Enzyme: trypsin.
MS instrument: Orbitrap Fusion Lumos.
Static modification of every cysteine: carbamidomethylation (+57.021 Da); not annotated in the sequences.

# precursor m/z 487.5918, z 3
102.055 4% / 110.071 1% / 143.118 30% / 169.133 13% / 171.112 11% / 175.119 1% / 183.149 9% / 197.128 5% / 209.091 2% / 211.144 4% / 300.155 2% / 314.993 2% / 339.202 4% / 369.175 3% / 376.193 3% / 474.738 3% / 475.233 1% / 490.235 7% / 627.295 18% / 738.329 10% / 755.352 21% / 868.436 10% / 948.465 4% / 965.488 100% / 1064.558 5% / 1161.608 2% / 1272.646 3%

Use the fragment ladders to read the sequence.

Precursor: m/z 487.5918; charge: 3+; neutral mass: 1459.754 Da.

From a start of water plus a proton (19.018), the y ions read from the C-terminal end:
y1 175.119: +156.101 = R
y? 376.193: +201.074 = possibly N + S (order not shown)
y? 490.235: +114.042 = N
y? 627.295: +137.060 = H
y? 755.352: +128.057 = Q
y? 868.436: +113.084 = L/I
y? 965.488: +97.052 = P
y? 1064.558: +99.070 = V
y? 1161.608: +97.050 = P
The gap from the last y ion to the whole peptide (MH+) is 299.15, which corresponds to possibly L/I + W (order not shown)

b ladder (N-terminus first), start = proton (1.007):
b2 171.112: +170.105 = possibly A + V, or G + L/I (order not shown)
b3 300.155: +129.043 = E

The steps fix [170.105 Da]EPVPLQHN[201.074 Da]R, where a mass stands for residues that they leave open. Any L could be I.

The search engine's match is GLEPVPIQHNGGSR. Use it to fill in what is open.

170.105 Da is GL, whose residues add up to 170.106.
201.074 Da is GGS, whose residues add up to 201.075.
Peptide mass: 1459.753 Da (calculated).

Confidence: 0.99
Peak assignments: 175.119: y1, 376.193: y4, 490.235: y5, 627.295: y6, 755.352: y7, 868.436: y8, 965.488: y9, 1064.558: y10, 1161.608: y11, 171.112: b2, 300.155: b3, 738.329: y7-17, 369.175: y7-18(2+), 948.465: y9-17, 474.738: y9-17(2+), 1272.646: y12-18, 143.118: a2, 169.133: internal PV-28, 183.149: internal PI-28, 197.128: internal PV, 211.144: internal PI, 339.202: internal PIQ, 102.055: immonium E, 110.071: immonium H